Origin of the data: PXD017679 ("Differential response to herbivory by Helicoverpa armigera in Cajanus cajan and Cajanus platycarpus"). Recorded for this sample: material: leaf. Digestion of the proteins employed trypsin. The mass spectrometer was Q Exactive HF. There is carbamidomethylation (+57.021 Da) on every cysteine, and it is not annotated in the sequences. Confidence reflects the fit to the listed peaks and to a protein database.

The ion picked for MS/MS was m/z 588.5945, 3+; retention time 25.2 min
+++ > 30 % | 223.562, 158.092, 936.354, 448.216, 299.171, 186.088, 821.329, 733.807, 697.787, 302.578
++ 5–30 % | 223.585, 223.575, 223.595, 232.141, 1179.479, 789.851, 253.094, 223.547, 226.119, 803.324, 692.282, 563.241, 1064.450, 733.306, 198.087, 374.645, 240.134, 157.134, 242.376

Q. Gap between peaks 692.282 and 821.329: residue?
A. With a residue mass of 129.043, glutamate (E) matches the gap of 129.047.

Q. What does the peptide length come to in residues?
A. It has 17 residues.

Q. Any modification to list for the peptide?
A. No.

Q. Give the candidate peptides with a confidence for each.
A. NALASGADKDEEDSEGR
Posterior probability: 0.99

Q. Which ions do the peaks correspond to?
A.
158.092 a2
186.088 b2
232.141 y2
299.171 b3
448.216 y4
563.241 y5
692.282 y6
697.787 y13 2+
733.306 y14 2+
789.851 y15 2+
803.324 y7-H2O
821.329 y7
936.354 y8
1064.450 y9
1179.479 y10

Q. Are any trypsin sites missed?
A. Yes, 1; the enzyme did not cut after K9.

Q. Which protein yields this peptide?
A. Ankyrin repeat domain-containing protein 2 (KK1_028335, A0A151S5A1), residues 243 to 259.

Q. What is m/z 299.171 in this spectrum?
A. The ion b3 accounts for m/z 299.171: the first 3 residues (NAL), charge 1+.